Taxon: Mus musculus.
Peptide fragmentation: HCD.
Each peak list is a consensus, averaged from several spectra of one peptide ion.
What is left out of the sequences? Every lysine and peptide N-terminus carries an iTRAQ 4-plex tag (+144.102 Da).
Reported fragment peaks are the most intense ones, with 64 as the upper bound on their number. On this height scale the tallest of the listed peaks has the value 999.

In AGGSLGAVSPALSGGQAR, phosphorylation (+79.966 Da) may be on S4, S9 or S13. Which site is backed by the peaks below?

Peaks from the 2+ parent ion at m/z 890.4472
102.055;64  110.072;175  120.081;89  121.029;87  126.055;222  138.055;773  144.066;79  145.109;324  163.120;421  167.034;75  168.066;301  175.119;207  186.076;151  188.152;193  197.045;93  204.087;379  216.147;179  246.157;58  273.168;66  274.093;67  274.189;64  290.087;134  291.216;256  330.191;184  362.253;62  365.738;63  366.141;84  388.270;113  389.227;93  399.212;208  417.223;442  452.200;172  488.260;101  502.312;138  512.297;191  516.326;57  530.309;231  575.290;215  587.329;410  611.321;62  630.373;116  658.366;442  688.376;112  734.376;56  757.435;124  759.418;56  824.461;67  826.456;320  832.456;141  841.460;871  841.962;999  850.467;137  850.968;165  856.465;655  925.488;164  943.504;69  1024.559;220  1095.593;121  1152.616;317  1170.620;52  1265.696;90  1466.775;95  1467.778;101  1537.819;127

The modification is assigned to S9: AGGSLGAVS(ph)PALSGGQAR. It is S9, and not S13, that fits y6 at 575.290, y7 at 688.376 and y9 at 856.465. Take b4 at 417.223, b6 at 587.329 and b7 at 658.366: this evidence fits S9 and not S4.

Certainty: 99%
Fragment matches:
y1 175.12
y2 246.16
y5 488.26
y6 575.29
y7 688.38
y8 759.42
y9 856.47
b1 216.15
b2 273.17
b3 330.19
b4 417.22
b5 530.31
b6 587.33
b7 658.37
b8 757.44
y10-H3PO4 925.49
y11-H3PO4 1024.56
y12-H3PO4 1095.59
y13-H3PO4 1152.62
y14-H3PO4 1265.70
y17-H3PO4 1466.78
b4-H2O 399.21
b5-H2O 512.30
b9-H3PO4 826.46
a1 188.15
a4 389.23
a5 502.31
a7 630.37
parent-H3PO4^2 841.46
intact tag 145.11
parent-H3PO4^2 M+1 841.96
y17-H3PO4 M+1 1467.78